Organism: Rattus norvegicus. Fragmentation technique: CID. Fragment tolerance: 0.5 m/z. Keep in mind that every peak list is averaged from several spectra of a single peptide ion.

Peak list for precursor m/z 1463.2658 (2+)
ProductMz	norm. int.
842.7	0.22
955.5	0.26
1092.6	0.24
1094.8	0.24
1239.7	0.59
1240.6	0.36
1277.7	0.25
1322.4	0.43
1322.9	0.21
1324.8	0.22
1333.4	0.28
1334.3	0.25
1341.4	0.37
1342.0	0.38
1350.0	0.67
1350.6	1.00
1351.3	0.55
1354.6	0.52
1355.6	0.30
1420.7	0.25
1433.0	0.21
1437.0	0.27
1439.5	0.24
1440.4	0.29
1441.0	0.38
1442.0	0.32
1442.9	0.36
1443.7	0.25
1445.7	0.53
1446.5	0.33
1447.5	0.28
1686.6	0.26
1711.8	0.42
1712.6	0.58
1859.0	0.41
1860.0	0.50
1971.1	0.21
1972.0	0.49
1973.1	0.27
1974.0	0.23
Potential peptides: {"IIGPLEDSELFNQDDFHLLENIILK": 0.90}
Mods: none
Theoretical neutral mass: 2924.5171 Da
Protein: UDP-glucose:glycoprotein glucosyltransferase 1 (Uggt1, Q9JLA3)
Peak identities: 842.7 y7, 955.5 y8, 1092.6 y9, 1094.8 y18²⁺, 1239.7 y10, 1240.6 y10+i, 1350.6 y23²⁺, 1354.6 y11, 1355.6 y11+i, 1439.5 b13-NH3, 1686.6 b15, 1711.8 y14, 1859.0 y15, 1860.0 y15+i, 1971.1 b17, 1972.0 y16, 1973.1 y16+i